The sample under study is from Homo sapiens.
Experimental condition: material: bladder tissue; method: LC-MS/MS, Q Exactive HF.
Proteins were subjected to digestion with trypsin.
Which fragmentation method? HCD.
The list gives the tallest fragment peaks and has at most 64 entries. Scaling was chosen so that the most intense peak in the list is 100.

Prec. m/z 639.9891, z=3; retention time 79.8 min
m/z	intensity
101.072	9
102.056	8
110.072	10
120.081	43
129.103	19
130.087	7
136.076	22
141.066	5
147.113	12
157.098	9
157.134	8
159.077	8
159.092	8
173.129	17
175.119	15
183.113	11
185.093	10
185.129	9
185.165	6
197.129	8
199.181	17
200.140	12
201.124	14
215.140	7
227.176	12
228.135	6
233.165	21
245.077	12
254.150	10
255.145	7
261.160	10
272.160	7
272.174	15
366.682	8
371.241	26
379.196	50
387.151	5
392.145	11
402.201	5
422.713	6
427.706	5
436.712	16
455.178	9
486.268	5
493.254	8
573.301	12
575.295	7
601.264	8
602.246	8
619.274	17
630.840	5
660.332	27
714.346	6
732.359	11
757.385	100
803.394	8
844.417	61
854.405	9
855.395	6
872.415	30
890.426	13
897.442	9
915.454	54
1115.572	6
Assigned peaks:
- 175.119: y1
- 272.174: y2
- 371.241: y3
- 486.268: y4
- 573.301: y5
- 660.332: y6
- 757.385: y7
- 379.196: y7++
- 844.417: y8
- 422.713: y8++
- 915.454: y9
- 1115.572: y11
- 228.135: b2
- 619.274: b5
- 732.359: b6
- 803.394: b7
- 890.426: b8
- 255.145: y2-NH3
- 897.442: y9-H2O
- 455.178: b4-NH3
- 601.264: b5-H2O
- 602.246: b5-NH3
- 714.346: b6-H2O
- 872.415: b8-H2O
- 101.072: a1
- 200.140: a2
- 141.066: internal-AS-H2O
- 157.098: internal-SP-CO
- 157.134: internal-LA-CO
- 159.077: internal-AS
- 173.129: internal-SI-CO
- 183.113: internal-SI-H2O
- 185.093: internal-SP
- 185.129: internal-LA
- 197.129: internal-VP
- 201.124: internal-SI
- 233.165: internal-FL-CO
- 245.077: internal-DE
- 254.150: internal-LAS-H2O
- 261.160: internal-FL
- 272.160: internal-LAS
- 387.151: internal-PSSD
- 392.145: internal-DEF
- 102.056: Imm-E
- 120.081: Imm-F
Plausible peptides:
#1 QVDEFLASIASPSSDVPR - 99%
Modified residues: none | Calculated monoisotopic mass: 1916.9480 Da | Mass error: -1.3 ppm | Share of listed intensity explained: 80% | Protein: Inositol hexakisphosphate and diphosphoinositol-pentakisphosphate kinase 2 (PPIP5K2, O43314) | Protein positions: 1142-1159 | Protein's organism: Homo sapiens | Observed mass: 1916.945 Da